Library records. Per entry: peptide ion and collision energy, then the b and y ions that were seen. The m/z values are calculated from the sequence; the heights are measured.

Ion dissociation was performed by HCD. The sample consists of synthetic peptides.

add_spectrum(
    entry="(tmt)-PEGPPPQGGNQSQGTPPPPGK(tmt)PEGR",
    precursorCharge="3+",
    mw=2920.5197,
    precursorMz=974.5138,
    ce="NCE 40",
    peak_list={175.119: (0.05, "y1"), 232.140: (0.17, "y2"), 456.266: (0.41, "b2"), 458.236: (0.22, "y4"), 485.288: (0.16, "y7++"), 513.287: (0.86, "b3"), 533.814: (0.52, "y8++"), 582.340: (0.53, "y9++"), 610.340: (0.46, "b4"), 630.867: (0.31, "y10++"), 707.393: (0.12, "b5"), 815.494: (0.02, "y5"), 872.515: (0.06, "y6"), 932.504: (0.46, "b7"), 969.568: (0.29, "y7"), 989.525: (0.20, "b8"), 1046.547: (0.16, "b9"), 1066.621: (0.62, "y8"), 1160.590: (0.20, "b10"), 1163.673: (0.61, "y9"), 1260.726: (1.00, "y10"), 1288.648: (0.08, "b11"), 1361.774: (0.04, "y11"), 1375.680: (0.06, "b12"), 1418.795: (0.12, "y12"), 1546.854: (0.03, "y13"), 1661.808: (0.02, "b15")}
)

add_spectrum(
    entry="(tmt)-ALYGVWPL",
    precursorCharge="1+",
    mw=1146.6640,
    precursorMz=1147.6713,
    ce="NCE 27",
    peak_list={229.155: (0.03, "y2"), 301.207: (0.05, "b1"), 414.291: (0.14, "b2"), 415.234: (0.04, "y3"), 577.355: (0.19, "b3"), 634.376: (0.27, "b4"), 733.445: (0.94, "b5"), 919.524: (1.00, "b6"), 1016.577: (0.02, "b7")}
)

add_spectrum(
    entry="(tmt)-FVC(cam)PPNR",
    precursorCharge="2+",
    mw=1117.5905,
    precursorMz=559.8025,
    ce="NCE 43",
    peak_list={175.119: (0.92, "y1"), 289.162: (0.04, "y2"), 377.239: (0.91, "b1"), 386.215: (0.11, "y3"), 476.307: (1.00, "b2"), 483.267: (0.65, "y4"), 636.338: (0.92, "b3"), 643.298: (0.22, "y5"), 733.390: (0.01, "b4"), 742.366: (0.24, "y6")}
)

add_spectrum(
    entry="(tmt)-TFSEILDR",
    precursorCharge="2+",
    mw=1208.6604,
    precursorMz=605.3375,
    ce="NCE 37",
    peak_list={175.119: (1.00, "y1"), 290.146: (0.04, "y2"), 331.218: (0.15, "b1"), 403.230: (0.04, "y3"), 478.286: (0.09, "b2"), 516.314: (0.18, "y4"), 565.318: (0.11, "b3"), 645.357: (0.02, "y5"), 694.361: (0.62, "b4"), 732.389: (0.08, "y6"), 807.445: (0.33, "b5"), 879.457: (0.13, "y7"), 920.529: (0.09, "b6"), 1035.556: (0.30, "b7")}
)

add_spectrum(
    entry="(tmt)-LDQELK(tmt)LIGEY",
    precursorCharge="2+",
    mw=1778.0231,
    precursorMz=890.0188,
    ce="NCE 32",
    peak_list={182.081: (0.01, "y1"), 343.254: (0.12, "b1"), 458.281: (0.41, "b2"), 586.340: (0.06, "b3"), 593.366: (0.45, "b6++"), 649.908: (0.81, "b7++"), 706.450: (1.00, "b8++"), 715.382: (0.16, "b4"), 734.961: (0.26, "b9++"), 799.482: (0.68, "b10++"), 828.466: (0.10, "b5"), 951.571: (0.09, "y6"), 1064.655: (0.09, "y7"), 1185.724: (0.03, "b6"), 1193.698: (0.04, "y8"), 1298.808: (0.02, "b7"), 1321.756: (0.16, "y9"), 1436.783: (0.10, "y10")}
)

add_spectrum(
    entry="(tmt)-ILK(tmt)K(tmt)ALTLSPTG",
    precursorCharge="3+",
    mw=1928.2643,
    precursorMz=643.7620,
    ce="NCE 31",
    peak_list={177.087: (0.09, "y2"), 274.140: (0.95, "y3"), 343.254: (0.05, "b1"), 361.172: (0.20, "y4"), 407.302: (0.03, "b3++"), 585.931: (0.05, "b4++"), 621.449: (0.06, "b5++"), 677.991: (0.14, "b6++"), 728.515: (0.25, "b7++"), 785.057: (0.35, "b8++"), 794.016: (0.03, "y11++"), 828.573: (1.00, "b9++")}
)

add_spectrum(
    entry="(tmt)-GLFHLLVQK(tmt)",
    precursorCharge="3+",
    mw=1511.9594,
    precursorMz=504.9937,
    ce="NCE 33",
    peak_list={252.671: (0.01, "y2++"), 302.205: (0.03, "y3++"), 342.705: (1.00, "b4++"), 376.276: (0.18, "y1"), 399.247: (0.54, "b5++"), 400.276: (0.04, "b2"), 455.789: (0.18, "b6++"), 504.334: (0.41, "y2"), 505.323: (0.20, "b7++"), 547.344: (0.45, "b3"), 603.403: (0.44, "y3"), 684.403: (0.23, "b4"), 716.487: (0.30, "y4"), 797.487: (0.03, "b5"), 829.571: (0.05, "y5")}
)